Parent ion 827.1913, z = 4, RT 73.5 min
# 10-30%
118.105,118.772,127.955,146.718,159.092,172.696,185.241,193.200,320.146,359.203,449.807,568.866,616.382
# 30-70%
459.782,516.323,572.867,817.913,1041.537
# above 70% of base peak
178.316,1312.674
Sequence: RPSLHTILLLSPSTTTTSSPSSPSLAWQPSR, 60%
Measured neutral mass: 3304.736 Da
Fragment assignments: y_12 = 1312.674 | b_9++ = 516.323 | b_8++ = 459.782 | b_10++ = 572.867 | y_3 = 359.203 | b_11++ = 616.382 | W immonium = 159.092

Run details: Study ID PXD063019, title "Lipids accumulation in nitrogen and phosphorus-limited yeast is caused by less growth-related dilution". Species in the dataset: Yarrowia lipolytica and Rhodotorula toruloides. Sample details: strain: IFO0880; material: cells; method: label-free data-dependent acquisition, Orbitrap Fusion Lumos. Enzyme used for proteolysis: trypsin. Frag. method: HCD.